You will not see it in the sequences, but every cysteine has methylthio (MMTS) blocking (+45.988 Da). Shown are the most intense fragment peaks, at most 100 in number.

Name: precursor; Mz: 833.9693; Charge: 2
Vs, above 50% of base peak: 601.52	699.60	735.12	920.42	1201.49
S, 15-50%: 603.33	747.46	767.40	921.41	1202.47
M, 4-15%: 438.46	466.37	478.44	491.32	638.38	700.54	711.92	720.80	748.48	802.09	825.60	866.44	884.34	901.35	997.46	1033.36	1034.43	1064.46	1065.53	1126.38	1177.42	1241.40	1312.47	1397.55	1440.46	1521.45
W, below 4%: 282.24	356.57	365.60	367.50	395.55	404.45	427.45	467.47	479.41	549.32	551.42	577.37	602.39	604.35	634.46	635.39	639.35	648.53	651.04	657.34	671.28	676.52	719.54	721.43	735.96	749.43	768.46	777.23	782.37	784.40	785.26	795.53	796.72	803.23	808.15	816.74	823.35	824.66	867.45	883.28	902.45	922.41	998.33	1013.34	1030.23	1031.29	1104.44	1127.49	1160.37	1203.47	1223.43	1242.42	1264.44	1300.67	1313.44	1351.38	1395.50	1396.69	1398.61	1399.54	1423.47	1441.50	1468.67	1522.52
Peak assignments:
603.33  y5
920.42  y8
1033.36  y9
1201.49  y11
601.52  y11++
1397.55  y13
699.60  y13++
735.12  y14++
784.40  y15++
466.37  b5
634.46  b7
747.46  b8
901.35  b10
1064.46  b11
467.47  b5 M+1
604.35  y5 M+1
635.39  b7 M+1
748.48  b8 M+1
921.41  y8 M+1
1034.43  y9 M+1
1065.53  b11 M+1
1202.47  y11 M+1
1398.61  y13 M+1
Potential peptides:
* VVAPVPALPGYPYAPR (confidence 0.99)
Mods: none | Calculated monoisotopic mass: 1665.9243 Da | Precursor error: -0.1 ppm | Explained intensity: 65% | Bond coverage: 8 of 15 | Species: Bemisia tabaci | Neutral mass: 1665.924 Da

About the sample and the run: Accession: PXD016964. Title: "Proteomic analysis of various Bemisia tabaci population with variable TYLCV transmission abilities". The sample under study is from Bemisia tabaci. Whole-body proteomes of nine laboratory-reared whitefly populations from two cryptic species (MEAM1 and MED) differing in their ability to transmit Tomato yellow leaf curl virus were compared. The aim was to find insect and bacterial symbiont proteins associated with efficient virus transmission, with three biological and three technical replicates per population. Sample details: material: whole adult insects; medium: cotton seedlings. Proteins were digested with trypsin. Instrument used: LTQ Orbitrap Velos. Expect fragment mass errors of up to 0.5 m/z.